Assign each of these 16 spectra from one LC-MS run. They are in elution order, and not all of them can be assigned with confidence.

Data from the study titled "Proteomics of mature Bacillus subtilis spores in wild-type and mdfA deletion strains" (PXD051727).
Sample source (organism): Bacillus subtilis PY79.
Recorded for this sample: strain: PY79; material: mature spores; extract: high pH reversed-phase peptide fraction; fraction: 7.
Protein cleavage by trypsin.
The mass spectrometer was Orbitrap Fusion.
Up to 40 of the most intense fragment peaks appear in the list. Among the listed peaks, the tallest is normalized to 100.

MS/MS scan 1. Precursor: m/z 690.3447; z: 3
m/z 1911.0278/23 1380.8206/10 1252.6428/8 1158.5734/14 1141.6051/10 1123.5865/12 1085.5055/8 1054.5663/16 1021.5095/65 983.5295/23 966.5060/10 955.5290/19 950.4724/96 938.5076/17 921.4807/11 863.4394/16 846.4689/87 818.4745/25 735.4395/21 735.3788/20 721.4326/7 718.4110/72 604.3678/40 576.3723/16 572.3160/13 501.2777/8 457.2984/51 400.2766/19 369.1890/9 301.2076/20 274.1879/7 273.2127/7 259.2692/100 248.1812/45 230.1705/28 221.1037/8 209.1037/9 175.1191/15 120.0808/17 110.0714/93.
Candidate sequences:
* (tmt)-AVGFNQHASQYAGM(ox)SVR as its M+1 isotope, 0.99
Formula: C86[13C]4H139N26[15N]O27S; Matched intensity: 76%; Residues whose order the peaks leave open: Q10-S15
Ions assigned:
175.1191 → y1 +R
274.1879 → y2 +V
1085.5055 → y10
301.2076 → b1 +(tmt)-A
400.2766 → b2 +V
457.2984 → b3 +G
604.3678 → b4 +F
718.4110 → b5 +N
846.4689 → b6 +Q
983.5295 → b7 +H
1054.5663 → b8 +A
1141.6051 → b9 +S
501.2777 → y5-CH4SO
572.3160 → y6-CH4SO
735.3788 → y7-CH4SO
863.4394 → y8-CH4SO
950.4724 → y9-CH4SO
1021.5095 → y10-CH4SO
1158.5734 → y11-CH4SO
966.5060 → b7-NH3
1123.5865 → b9-H2O
273.2127 → a1
576.3723 → a4
818.4745 → a6
955.5290 → a7
209.1037 → internal HA
110.0714 → imm. H
120.0808 → imm. F
230.1705 → whole tag

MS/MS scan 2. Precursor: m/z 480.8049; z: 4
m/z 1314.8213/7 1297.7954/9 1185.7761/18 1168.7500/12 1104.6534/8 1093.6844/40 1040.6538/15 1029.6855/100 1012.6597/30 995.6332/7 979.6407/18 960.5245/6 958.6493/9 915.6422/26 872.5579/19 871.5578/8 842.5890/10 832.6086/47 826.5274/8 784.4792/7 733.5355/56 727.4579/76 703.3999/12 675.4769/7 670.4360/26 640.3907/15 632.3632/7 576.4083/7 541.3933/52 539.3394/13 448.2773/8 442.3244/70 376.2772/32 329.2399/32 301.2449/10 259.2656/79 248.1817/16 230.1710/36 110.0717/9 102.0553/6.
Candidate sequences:
* (tmt)-VLVEGVNM(ox)VK(tmt)K(tmt) as its M+1 isotope, 0.99
Formula: C78[13C]12H158N17[15N]3O22S; Matched intensity: 68%; Residues whose order the peaks leave open: none
Ions assigned:
376.2772 → y1 +K(tmt)
733.5355 → y2 +K(tmt)
832.6086 → y3 +V
979.6407 → y4 +M(ox)
1093.6844 → y5 +N
329.2399 → b1 +(tmt)-V
442.3244 → b2 +L
541.3933 → b3 +V
670.4360 → b4 +E
727.4579 → b5 +G
826.5274 → b6 +V
915.6422 → y4-CH4SO
1029.6855 → y5-CH4SO
1185.7761 → y7-CH4SO
1314.8213 → y8-CH4SO
301.2449 → a1
102.0553 → imm. E
230.1710 → whole tag

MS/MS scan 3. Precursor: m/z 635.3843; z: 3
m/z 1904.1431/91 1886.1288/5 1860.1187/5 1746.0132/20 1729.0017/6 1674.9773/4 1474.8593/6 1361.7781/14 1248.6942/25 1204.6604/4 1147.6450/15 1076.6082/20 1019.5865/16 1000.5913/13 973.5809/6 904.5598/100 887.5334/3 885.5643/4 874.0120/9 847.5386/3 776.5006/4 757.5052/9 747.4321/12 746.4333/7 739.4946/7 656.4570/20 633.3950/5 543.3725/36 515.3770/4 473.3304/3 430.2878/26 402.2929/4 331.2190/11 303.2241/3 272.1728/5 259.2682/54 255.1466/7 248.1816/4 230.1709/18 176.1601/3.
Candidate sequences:
* (tmt)-TVIITAGN(deam)GAFK(tmt)PR, 0.99
Formula: C81[13C]8H148N20[15N]2O23; Precursor error: +0.7 ppm; Matched intensity: 77%; Residues whose order the peaks leave open: F11-K12, P13-R14
Ions assigned:
272.1728 → y2 +PR
776.5006 → y4 +FK(tmt)
847.5386 → y5 +A
904.5598 → y6 +G
1019.5865 → y7 +N(deam)
1076.6082 → y8 +G
1147.6450 → y9 +A
1248.6942 → y10 +T
1361.7781 → y11 +I
1474.8593 → y12 +I
331.2190 → b1 +(tmt)-T
430.2878 → b2 +V
543.3725 → b3 +I
656.4570 → b4 +I
757.5052 → b5 +T
885.5643 → b7 +AG
1000.5913 → b8 +N(deam)
255.1466 → y2-NH3
887.5334 → y6-NH3
739.4946 → b5-H2O
303.2241 → a1
402.2929 → a2
515.3770 → a3
1904.1431 → precursor
633.3950 → internal GAFK(tmt)
230.1709 → whole tag

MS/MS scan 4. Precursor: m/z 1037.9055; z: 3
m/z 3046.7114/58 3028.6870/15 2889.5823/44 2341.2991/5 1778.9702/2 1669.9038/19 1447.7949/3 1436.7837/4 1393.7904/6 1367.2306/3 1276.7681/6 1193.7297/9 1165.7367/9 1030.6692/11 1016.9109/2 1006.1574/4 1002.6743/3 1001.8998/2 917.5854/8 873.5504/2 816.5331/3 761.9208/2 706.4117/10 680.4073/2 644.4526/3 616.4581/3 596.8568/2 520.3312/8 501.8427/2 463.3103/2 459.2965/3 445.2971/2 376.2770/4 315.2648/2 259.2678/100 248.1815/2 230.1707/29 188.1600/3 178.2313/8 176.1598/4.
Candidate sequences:
* (tmt)-GK(tmt)TATIYM(ox)TFENSK(tmt)EWGSK(tmt) as its M+1 isotope, 0.99
Formula: C129[13C]16H228N28[15N]4O40S; Matched intensity: 36%; Residues whose order the peaks leave open: G1-K2, T3-A4, M8-T9, N12-S13, K14-E15
Ions assigned:
376.2770 → y1 +K(tmt)
463.3103 → y2 +S
520.3312 → y3 +G
706.4117 → y4 +W
596.8568 → y6 2+ +K(tmt)E
1393.7904 → y8 +NS
761.9208 → y9 2+ +E
1669.9038 → y10 +F
644.4526 → b2 +(tmt)-GK(tmt)
816.5331 → b4 +TA
917.5854 → b5 +T
459.2965 → b5 2+
1030.6692 → b6 +I
1193.7297 → b7 +Y
445.2971 → y2-H2O
1276.7681 → b8-CH4SO
2341.2991 → b15-CH4SO
616.4581 → a2
1002.6743 → a6
1165.7367 → a7
230.1707 → whole tag

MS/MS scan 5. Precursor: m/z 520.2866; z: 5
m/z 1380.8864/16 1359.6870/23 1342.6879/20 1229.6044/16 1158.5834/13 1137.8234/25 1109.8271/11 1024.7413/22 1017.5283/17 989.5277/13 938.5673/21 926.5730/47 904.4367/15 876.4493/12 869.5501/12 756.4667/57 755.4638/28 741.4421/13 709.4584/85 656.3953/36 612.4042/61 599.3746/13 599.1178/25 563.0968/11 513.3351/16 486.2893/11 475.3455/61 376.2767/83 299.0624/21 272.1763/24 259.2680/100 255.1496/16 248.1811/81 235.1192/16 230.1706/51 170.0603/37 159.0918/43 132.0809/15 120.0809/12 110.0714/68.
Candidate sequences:
* (tmt)-WITSFN(deam)SHLETLASAPHVK(tmt), 0.70
* something unlisted, 0.30
Ions assigned:
376.2767 → y1 +K(tmt)
475.3455 → y2 +V
612.4042 → y3 +H
709.4584 → y4 +P
938.5673 → y7 +ASA
110.0714 → imm. H
120.0809 → imm. F
159.0918 → imm. W
230.1706 → whole tag

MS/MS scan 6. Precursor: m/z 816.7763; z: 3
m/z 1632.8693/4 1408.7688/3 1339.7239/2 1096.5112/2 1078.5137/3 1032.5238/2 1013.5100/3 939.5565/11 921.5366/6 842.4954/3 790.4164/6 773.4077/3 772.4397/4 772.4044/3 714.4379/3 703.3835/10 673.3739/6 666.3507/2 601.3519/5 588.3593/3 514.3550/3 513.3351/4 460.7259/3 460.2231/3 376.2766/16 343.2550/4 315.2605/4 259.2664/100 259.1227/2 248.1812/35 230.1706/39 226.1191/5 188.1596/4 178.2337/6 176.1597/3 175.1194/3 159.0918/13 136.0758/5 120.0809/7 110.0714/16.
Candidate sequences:
* (tmt)-ISSADSMASLWIPQLGGQ(deam)K(tmt), 0.40
* (tmt)-ISSADSMASLWIPQ(deam)LGGQK(tmt), 0.30
* (tmt)-ISSADSMASLWIPQLGGQK(tmt) as its M+1 isotope, 0.10
* something unlisted, 0.20
Ions assigned, taking the likeliest candidate:
376.2766 → y1 +K(tmt)
343.2550 → b1 +(tmt)-I
588.3593 → b4 +SSA
703.3835 → b5 +D
790.4164 → b6 +S
601.3519 → y4-H2O
772.4044 → b6-H2O
315.2605 → a1
159.0918 → imm. W
230.1706 → whole tag

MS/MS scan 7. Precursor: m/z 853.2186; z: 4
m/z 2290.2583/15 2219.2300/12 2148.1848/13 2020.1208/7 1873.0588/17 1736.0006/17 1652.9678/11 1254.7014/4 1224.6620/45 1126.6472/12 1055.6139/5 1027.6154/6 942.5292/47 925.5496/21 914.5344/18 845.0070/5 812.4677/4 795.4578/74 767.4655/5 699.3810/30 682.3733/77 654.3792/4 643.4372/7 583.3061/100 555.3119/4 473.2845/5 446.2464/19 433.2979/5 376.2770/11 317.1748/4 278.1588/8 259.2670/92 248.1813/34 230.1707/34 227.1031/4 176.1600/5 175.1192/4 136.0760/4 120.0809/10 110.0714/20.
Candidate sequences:
* (tmt)-TDHVLFIAAGAFHM(ox)AK(tmt)PSDLIPELQGR as its M+1 isotope, 0.95
Formula: C149[13C]8H248N38[15N]2O42S; Matched intensity: 79%; Residues whose order the peaks leave open: T1-D2, A9-G10, A11-M14, A15-K16, P17-D19, P22-E23, L24-G26
Ions assigned:
175.1192 → y1 +R
473.2845 → y4 +LQG
699.3810 → y6 +PE
812.4677 → y7 +I
925.5496 → y8 +L
1224.6620 → y11 +PSD
1652.9678 → y13 +AK(tmt)
446.2464 → b2 +(tmt)-TD
583.3061 → b3 +H
682.3733 → b4 +V
795.4578 → b5 +L
942.5292 → b6 +F
1055.6139 → b7 +I
1126.6472 → b8 +A
1254.7014 → b10 +AG
1736.0006 → y14-CH4SO
1873.0588 → y15-CH4SO
2020.1208 → y16-CH4SO
2148.1848 → y18-CH4SO
2219.2300 → y19-CH4SO
2290.2583 → y20-CH4SO
555.3119 → a3
654.3792 → a4
767.4655 → a5
914.5344 → a6
1027.6154 → a7
227.1031 → internal PE
110.0714 → imm. H
120.0809 → imm. F
230.1707 → whole tag

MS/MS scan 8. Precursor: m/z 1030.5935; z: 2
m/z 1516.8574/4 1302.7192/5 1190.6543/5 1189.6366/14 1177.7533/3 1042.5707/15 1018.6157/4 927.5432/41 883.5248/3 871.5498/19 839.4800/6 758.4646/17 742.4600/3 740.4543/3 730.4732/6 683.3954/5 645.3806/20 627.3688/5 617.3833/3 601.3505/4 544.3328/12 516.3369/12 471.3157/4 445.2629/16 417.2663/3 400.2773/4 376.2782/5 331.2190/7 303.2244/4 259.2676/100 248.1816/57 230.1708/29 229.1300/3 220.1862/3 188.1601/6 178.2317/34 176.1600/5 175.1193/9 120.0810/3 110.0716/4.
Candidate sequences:
* (tmt)-TNVTLIFN(deam)ANQALLAAR, 0.98
Formula: C89[13C]4H155N24[15N]O27; Precursor error: +4.6 ppm; Matched intensity: 52%; Residues whose order the peaks leave open: A9-N10, Q11-A16
Ions assigned:
175.1193 → y1 +R
742.4600 → y7
927.5432 → y9 +AN
1042.5707 → y10 +N(deam)
1189.6366 → y11 +F
1302.7192 → y12 +I
1516.8574 → y14 +TL
331.2190 → b1 +(tmt)-T
445.2629 → b2 +N
544.3328 → b3 +V
645.3806 → b4 +T
758.4646 → b5 +L
871.5498 → b6 +I
1018.6157 → b7 +F
229.1300 → y2-NH3
839.4800 → y8-NH3
627.3688 → b4-H2O
740.4543 → b5-H2O
303.2244 → a1
417.2663 → a2
516.3369 → a3
617.3833 → a4
730.4732 → a5
120.0810 → imm. F
230.1708 → whole tag

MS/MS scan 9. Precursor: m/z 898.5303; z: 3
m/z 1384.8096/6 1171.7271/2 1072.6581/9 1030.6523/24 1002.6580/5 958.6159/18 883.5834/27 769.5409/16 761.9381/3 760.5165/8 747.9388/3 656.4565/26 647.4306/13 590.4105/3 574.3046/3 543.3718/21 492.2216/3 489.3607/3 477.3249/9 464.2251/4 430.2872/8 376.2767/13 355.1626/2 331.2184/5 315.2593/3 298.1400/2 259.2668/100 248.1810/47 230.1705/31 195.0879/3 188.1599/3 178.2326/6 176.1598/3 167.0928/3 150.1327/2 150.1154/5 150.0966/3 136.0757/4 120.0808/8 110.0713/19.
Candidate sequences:
* (tmt)-TVLILNFPAEGHVNPTLGITK(tmt) as its M+1 isotope, 0.99
Formula: C119[13C]8H208N28[15N]2O33; Matched intensity: 60%; Residues whose order the peaks leave open: P8-G11, P15-T16
Ions assigned:
376.2767 → y1 +K(tmt)
477.3249 → y2 +T
590.4105 → y3 +I
647.4306 → y4 +G
760.5165 → y5 +L
958.6159 → y7 +PT
1072.6581 → y8 +N
1171.7271 → y9 +V
331.2184 → b1 +(tmt)-T
430.2872 → b2 +V
543.3718 → b3 +L
656.4565 → b4 +I
769.5409 → b5 +L
883.5834 → b6 +N
1030.6523 → b7 +F
1384.8096 → b11
1002.6580 → a7
167.0928 → internal GH-CO
195.0879 → internal GH
298.1400 → internal PAE
355.1626 → internal PAEG
492.2216 → internal PAEGH
110.0713 → imm. H
120.0808 → imm. F
230.1705 → whole tag

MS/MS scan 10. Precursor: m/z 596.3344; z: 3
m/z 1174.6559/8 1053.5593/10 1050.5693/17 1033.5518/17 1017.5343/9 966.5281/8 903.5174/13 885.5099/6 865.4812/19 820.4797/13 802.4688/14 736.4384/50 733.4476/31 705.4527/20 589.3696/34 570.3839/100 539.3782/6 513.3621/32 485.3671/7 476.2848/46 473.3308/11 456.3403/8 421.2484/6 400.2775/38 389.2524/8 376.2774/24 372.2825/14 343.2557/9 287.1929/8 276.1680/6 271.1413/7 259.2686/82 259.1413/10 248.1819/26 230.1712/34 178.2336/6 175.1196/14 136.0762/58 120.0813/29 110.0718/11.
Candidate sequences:
* (tmt)-GLIGYSTEFLSLTR as its M+1 isotope, 0.99
Formula: C79[13C]4H133N18[15N]O24; Matched intensity: 73%; Residues whose order the peaks leave open: none
Ions assigned:
175.1196 → y1 +R
276.1680 → y2 +T
389.2524 → y3 +L
476.2848 → y4 +S
589.3696 → y5 +L
736.4384 → y6 +F
865.4812 → y7 +E
966.5281 → y8 +T
1053.5593 → y9 +S
287.1929 → b1 +(tmt)-G
400.2775 → b2 +L
513.3621 → b3 +I
570.3839 → b4 +G
733.4476 → b5 +Y
820.4797 → b6 +S
1050.5693 → b8 +TE
259.1413 → y2-NH3
802.4688 → b6-H2O
903.5174 → b7-H2O
372.2825 → a2
485.3671 → a3
705.4527 → a5
120.0813 → imm. F
136.0762 → imm. Y
230.1712 → whole tag

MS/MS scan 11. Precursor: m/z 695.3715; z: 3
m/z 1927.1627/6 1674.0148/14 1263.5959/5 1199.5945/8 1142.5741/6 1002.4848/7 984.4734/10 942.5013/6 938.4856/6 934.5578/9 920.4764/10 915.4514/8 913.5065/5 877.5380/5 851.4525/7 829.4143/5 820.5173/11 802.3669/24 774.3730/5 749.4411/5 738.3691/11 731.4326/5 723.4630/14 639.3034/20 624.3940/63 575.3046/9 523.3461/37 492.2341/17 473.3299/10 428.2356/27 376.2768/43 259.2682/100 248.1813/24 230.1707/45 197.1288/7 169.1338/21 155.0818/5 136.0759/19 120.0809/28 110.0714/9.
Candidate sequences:
* (tmt)-M(ox)N(deam)FYLSFGGPVTFK(tmt) as its M+1 isotope, 0.90
Formula: C94[13C]8H149N17[15N]2O25S; Matched intensity: 71%; Residues whose order the peaks leave open: M1-N2
Ions assigned:
376.2768 → y1 +K(tmt)
523.3461 → y2 +F
624.3940 → y3 +T
723.4630 → y4 +V
820.5173 → y5 +P
877.5380 → y6 +G
934.5578 → y7 +G
492.2341 → b2 +(tmt)-M(ox)N(deam)
639.3034 → b3 +F
802.3669 → b4 +Y
915.4514 → b5 +L
1002.4848 → b6 +S
1263.5959 → b9 +FGG
428.2356 → b2-CH4SO
575.3046 → b3-CH4SO
738.3691 → b4-CH4SO
851.4525 → b5-CH4SO
938.4856 → b6-CH4SO
984.4734 → b6-H2O
1142.5741 → b8-CH4SO
1199.5945 → b9-CH4SO
774.3730 → a4
155.0818 → internal GP
169.1338 → internal PV-CO
197.1288 → internal PV
120.0809 → imm. F
136.0759 → imm. Y
230.1707 → whole tag

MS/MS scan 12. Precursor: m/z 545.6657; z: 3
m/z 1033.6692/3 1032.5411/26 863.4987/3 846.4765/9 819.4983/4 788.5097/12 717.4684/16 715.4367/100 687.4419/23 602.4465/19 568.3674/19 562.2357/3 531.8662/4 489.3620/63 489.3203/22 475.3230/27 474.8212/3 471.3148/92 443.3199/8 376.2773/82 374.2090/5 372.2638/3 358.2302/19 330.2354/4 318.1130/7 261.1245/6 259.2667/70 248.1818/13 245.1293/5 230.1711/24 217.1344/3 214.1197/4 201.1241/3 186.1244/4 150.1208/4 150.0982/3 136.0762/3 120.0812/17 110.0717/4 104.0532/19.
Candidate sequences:
* (tmt)-GALPFMADLIK(tmt) as its M+1 isotope, 0.99
Formula: C71[13C]8H130N14[15N]2O18S; Matched intensity: 75%; Residues whose order the peaks leave open: G1-A2
Ions assigned:
376.2773 → y1 +K(tmt)
489.3620 → y2 +I
602.4465 → y3 +L
717.4684 → y4 +D
788.5097 → y5 +A
358.2302 → b2 +(tmt)-GA
471.3148 → b3 +L
568.3674 → b4 +P
715.4367 → b5 +F
846.4765 → b6 +M
1032.5411 → b8 +AD
330.2354 → a2
443.3199 → a3
687.4419 → a5
217.1344 → internal PF-CO
245.1293 → internal PF
318.1130 → internal MAD
562.2357 → internal PFMAD
104.0532 → imm. M
120.0812 → imm. F
230.1711 → whole tag

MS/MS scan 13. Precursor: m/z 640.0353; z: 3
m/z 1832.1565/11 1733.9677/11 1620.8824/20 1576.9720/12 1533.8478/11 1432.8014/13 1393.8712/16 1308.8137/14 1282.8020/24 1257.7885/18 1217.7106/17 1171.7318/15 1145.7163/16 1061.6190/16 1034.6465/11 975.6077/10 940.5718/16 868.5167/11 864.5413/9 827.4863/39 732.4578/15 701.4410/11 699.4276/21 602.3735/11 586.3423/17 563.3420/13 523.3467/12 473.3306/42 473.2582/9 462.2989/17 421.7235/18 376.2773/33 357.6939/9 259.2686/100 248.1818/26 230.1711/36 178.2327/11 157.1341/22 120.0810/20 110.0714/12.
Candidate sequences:
* (tmt)-NEILQLMMIEPK(tmt) as its M+1 isotope, 0.99
Formula: C80[13C]8H151N17[15N]2O23S2; Matched intensity: 29%; Residues whose order the peaks leave open: N1-E2, M7-I9
Ions assigned:
376.2773 → y1 +K(tmt)
473.3306 → y2 +P
602.3735 → y3 +E
473.2582 → b2 +(tmt)-NE
586.3423 → b3 +I
699.4276 → b4 +L
827.4863 → b5 +Q
940.5718 → b6 +L
230.1711 → whole tag

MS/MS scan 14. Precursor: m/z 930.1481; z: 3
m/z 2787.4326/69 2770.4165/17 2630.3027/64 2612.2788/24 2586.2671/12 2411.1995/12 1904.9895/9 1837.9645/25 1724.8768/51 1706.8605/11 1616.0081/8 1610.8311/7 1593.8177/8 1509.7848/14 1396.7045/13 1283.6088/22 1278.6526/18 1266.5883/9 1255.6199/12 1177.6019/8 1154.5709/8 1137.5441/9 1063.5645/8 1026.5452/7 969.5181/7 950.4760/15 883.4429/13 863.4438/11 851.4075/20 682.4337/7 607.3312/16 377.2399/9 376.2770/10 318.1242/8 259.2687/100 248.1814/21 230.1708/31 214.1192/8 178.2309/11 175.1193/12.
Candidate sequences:
* (tmt)-FTEFERN(deam)ELITNLVNTLSTC(cam)R as its M+1 isotope, 0.90
Formula: C118[13C]4H196N31[15N]O40S; Matched intensity: 60%; Residues whose order the peaks leave open: T2-E3, F4-E5, R6-N7, N15-C20
Ions assigned:
175.1193 → y1 +R
851.4075 → y7
950.4760 → y8 +V
1063.5645 → y9 +L
1177.6019 → y10 +N
1278.6526 → y11 +T
1904.9895 → y16
2411.1995 → y20
377.2399 → b1 +(tmt)-F
607.3312 → b3 +TE
883.4429 → b5 +FE
1154.5709 → b7 +RN(deam)
1283.6088 → b8 +E
1396.7045 → b9 +L
1509.7848 → b10 +I
1610.8311 → b11 +T
1724.8768 → b12 +N
1837.9645 → b13 +L
318.1242 → y2-NH3
1137.5441 → b7-NH3
1266.5883 → b8-NH3
1593.8177 → b11-NH3
1706.8605 → b12-H2O
1255.6199 → a8
2787.4326 → precursor
214.1192 → internal VN
230.1708 → whole tag

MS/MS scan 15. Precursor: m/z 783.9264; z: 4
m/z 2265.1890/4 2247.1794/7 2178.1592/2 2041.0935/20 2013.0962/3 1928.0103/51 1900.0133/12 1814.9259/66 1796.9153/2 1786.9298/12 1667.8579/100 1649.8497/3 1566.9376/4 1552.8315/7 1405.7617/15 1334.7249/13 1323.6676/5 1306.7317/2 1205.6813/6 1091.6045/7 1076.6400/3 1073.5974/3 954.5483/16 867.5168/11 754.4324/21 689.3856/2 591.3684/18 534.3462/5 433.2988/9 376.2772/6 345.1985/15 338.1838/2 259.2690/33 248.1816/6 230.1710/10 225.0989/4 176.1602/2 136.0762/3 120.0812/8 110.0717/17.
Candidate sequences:
* (tmt)-N(deam)SSLSK(tmt)EEAFDFLIHSLYGTGK(tmt) as its M+1 isotope, 0.90
Formula: C134[13C]12H226N29[15N]3O43; Matched intensity: 90%; Residues whose order the peaks leave open: S2-K6
Ions assigned:
376.2772 → y1 +K(tmt)
433.2988 → y2 +G
534.3462 → y3 +T
591.3684 → y4 +G
754.4324 → y5 +Y
867.5168 → y6 +L
954.5483 → y7 +S
1091.6045 → y8 +H
345.1985 → b1 +(tmt)-N(deam)
1076.6400 → b6
1205.6813 → b7 +E
1334.7249 → b8 +E
1405.7617 → b9 +A
1552.8315 → b10 +F
1667.8579 → b11 +D
1814.9259 → b12 +F
1928.0103 → b13 +L
2041.0935 → b14 +I
2178.1592 → b15 +H
2265.1890 → b16 +S
1073.5974 → y8-H2O
1649.8497 → b11-H2O
1796.9153 → b12-H2O
2247.1794 → b16-H2O
1306.7317 → a8
1786.9298 → a12
1900.0133 → a13
2013.0962 → a14
225.0989 → internal HS
338.1838 → internal IHS
110.0717 → imm. H
120.0812 → imm. F
136.0762 → imm. Y
230.1710 → whole tag

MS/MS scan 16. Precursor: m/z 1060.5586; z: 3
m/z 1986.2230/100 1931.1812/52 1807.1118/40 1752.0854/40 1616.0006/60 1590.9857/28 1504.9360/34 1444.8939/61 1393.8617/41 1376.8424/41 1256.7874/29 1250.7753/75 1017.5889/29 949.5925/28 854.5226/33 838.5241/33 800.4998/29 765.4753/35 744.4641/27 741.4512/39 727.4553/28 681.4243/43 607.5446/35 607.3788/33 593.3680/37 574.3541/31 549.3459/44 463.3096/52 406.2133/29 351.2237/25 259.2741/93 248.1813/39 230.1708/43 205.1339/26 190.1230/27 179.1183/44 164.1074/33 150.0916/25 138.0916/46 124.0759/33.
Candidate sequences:
* (tmt)-VVTPDLYIAC(cam)GISGAIQHLAGM(ox)SN(deam)SK(tmt) as its M+2 isotope, 0.30
* something unlisted, 0.70
Ions assigned:
463.3096 → y2 +SK(tmt)
854.5226 → b6
1017.5889 → b7 +Y
230.1708 → whole tag